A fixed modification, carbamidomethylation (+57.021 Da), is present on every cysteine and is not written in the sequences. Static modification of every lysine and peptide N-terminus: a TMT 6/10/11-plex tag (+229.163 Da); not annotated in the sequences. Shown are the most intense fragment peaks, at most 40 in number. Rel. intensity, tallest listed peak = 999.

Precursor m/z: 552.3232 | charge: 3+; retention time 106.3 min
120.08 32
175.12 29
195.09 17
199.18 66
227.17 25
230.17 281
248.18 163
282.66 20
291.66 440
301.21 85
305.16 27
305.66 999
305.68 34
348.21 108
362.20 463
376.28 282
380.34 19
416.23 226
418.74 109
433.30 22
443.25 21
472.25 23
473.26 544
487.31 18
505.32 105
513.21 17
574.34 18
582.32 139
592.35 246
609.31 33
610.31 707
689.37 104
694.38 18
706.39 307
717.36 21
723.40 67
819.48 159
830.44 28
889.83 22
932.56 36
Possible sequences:
1. AN(deam)GHLLLNSEK, 0.99
Formula: C67[13C]8H125N17[15N]2O22
Mass error: +1.3 ppm
From protein: Leucine--tRNA ligase, cytoplasmic (LARS1, Q9P2J5)
Position in protein: 706-716
Precursor neutral mass: 1653.948 Da
Ion assignments:
  195.09 internal GH
  199.18 internal LL-CO
  227.17 internal LL
  230.17 intact tag
  301.21 b1
  305.66 b4^2
  362.20 b5^2
  376.28 y1
  416.23 b2
  418.74 b6^2
  473.26 b3
  487.31 y2-H2O
  505.32 y2
  574.34 y3-H2O
  582.32 a4
  592.35 y3
  610.31 b4
  689.37 y4-NH3
  706.39 y4
  723.40 b5
  819.48 y5
  932.56 y6

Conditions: Sample species: Homo sapiens. Proteins were proteolysed with trypsin. The instrument in this experiment was Q Exactive; ions were fragmented by HCD.